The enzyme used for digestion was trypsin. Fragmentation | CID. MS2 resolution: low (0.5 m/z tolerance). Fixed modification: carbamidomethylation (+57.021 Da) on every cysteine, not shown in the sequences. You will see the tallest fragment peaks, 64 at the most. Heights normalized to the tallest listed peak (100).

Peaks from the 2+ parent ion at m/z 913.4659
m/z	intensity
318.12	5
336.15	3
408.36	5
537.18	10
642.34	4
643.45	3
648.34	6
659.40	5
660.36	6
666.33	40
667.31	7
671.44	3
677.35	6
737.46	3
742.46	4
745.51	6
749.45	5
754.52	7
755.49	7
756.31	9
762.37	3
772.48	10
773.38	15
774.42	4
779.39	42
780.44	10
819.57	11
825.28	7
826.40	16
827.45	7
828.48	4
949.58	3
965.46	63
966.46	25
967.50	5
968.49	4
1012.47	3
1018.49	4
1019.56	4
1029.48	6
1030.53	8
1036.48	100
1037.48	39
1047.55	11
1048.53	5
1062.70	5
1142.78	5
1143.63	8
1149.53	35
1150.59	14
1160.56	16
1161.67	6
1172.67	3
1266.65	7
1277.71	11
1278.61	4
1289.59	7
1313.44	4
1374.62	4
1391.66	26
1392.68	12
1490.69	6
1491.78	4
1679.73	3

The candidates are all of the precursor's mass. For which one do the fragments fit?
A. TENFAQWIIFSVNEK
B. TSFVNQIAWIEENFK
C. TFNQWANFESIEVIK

Candidate B, TSFVNQIAWIEENFK. Totals of matched b and y ions: 2 for A, 18 for B and 3 for C.

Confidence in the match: near certain
Fragment annotation: 318.12 b3-H2O, 336.15 b3, 537.18 y4, 648.34 y5-H2O, 659.40 b6-H2O, 660.36 b6-NH3, 666.33 y5, 667.31 y5 13C, 677.35 b6, 772.48 b7-H2O, 773.38 b7-NH3, 774.42 b7-NH3 13C, 779.39 y6, 780.44 y6 13C, 819.57 y13++, 965.46 y7, 966.46 y7 13C, 1018.49 y8-H2O, 1029.48 b9-H2O, 1030.53 b9-NH3, 1036.48 y8, 1037.48 y8 13C, 1047.55 b9, 1048.53 b9 13C, 1143.63 b10-NH3, 1149.53 y9, 1150.59 y9 13C, 1160.56 b10, 1161.67 b10 13C, 1277.71 y10, 1278.61 y10 13C, 1289.59 b11, 1374.62 y11-NH3, 1391.66 y11, 1392.68 y11 13C, 1490.69 y12, 1491.78 y12 13C, 1679.73 b14